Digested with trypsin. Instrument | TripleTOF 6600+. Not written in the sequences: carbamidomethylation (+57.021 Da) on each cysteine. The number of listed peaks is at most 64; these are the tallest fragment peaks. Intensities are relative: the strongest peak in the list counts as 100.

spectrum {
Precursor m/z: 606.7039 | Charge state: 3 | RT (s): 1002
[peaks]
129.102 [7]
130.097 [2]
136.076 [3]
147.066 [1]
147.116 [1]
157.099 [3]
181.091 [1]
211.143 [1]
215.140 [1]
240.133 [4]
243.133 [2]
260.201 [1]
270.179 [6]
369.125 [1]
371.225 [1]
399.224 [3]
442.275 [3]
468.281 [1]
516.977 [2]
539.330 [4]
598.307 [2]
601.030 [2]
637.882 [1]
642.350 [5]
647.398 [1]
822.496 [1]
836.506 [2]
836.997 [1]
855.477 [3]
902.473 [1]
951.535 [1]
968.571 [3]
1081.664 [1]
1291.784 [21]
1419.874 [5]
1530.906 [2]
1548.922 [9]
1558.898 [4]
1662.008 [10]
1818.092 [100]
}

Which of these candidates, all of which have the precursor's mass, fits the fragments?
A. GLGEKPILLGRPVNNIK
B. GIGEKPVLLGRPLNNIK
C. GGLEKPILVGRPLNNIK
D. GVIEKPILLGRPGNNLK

(D)

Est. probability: 0.99
Fragment assignments: {"260.20": "y2", "642.35": "y6", "855.48": "y8", "968.57": "y9", "1081.66": "y10", "1291.78": "y12", "1419.87": "y13", "1548.92": "y14", "516.98": "y14+++", "1662.01": "y15", "157.10": "b2", "270.18": "b3", "399.22": "b4", "1558.90": "b15", "836.51": "b16++", "951.54": "y9-NH3", "637.88": "y12-NH3++", "1530.91": "y14-H2O", "822.50": "y15-H2O++", "129.10": "a2", "601.03": "prec-NH3+++", "1818.09": "prec", "211.14": "PI internal", "215.14": "IE-CO internal", "243.13": "IE internal", "468.28": "IEKP internal"}